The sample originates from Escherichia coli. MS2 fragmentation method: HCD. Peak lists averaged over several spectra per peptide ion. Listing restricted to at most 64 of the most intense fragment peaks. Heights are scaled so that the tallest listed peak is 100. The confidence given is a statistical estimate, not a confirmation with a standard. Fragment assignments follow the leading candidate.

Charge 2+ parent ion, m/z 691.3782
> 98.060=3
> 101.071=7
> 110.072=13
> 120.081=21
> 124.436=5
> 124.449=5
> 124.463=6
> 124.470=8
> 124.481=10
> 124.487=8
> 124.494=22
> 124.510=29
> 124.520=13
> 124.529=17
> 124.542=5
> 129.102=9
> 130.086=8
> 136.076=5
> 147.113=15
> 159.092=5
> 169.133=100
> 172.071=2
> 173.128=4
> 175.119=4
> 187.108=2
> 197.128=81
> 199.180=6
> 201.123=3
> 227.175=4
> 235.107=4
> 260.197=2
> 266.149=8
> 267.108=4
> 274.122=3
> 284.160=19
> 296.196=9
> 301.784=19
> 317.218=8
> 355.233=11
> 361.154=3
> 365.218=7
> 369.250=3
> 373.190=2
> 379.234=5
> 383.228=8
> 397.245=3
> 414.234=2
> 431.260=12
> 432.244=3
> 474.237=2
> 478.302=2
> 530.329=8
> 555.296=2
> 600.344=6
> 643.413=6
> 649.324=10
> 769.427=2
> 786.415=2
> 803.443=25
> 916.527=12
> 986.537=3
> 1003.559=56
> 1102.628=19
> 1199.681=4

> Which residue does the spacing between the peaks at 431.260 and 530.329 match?
Spacing 99.069 -> valine (V), residue mass 99.068.

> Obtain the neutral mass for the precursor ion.
Neutral mass = 2 × (m/z − 1.00728) = 1380.742 Da.

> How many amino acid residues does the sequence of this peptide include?
The peptide is 12 residues long.

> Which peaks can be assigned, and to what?
147.113: y1, 260.197: y2, 317.218: y3, 431.260: y4, 530.329: y5, 643.413: y6, 197.128: b2, 296.196: b3, 383.228: b4, 129.102: y1-H2O, 130.086: y1-NH3, 414.234: y4-NH3, 365.218: b4-H2O, 478.302: b5-H2O, 169.133: a2, 355.233: a4, 266.149: int PVS-H2O, 284.160: int PVS, 397.245: int PVSI, 136.076: Imm-Y

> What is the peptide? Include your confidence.
VPVSIY[+79.9663]LVNGIK
How sure: good
Lower-ranked matches: VPVS[+79.9663]IYLVNGIK - speculative
The peaks do not settle the modification site.

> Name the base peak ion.
The annotation at m/z 169.133 is a2, which stands for the first 2 residues (VP), charge 1+, minus CO.

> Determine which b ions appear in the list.
b2, b3 and b4.

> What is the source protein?
RNA-binding protein Hfq (hfq, P0A6X3), residues 20 to 31.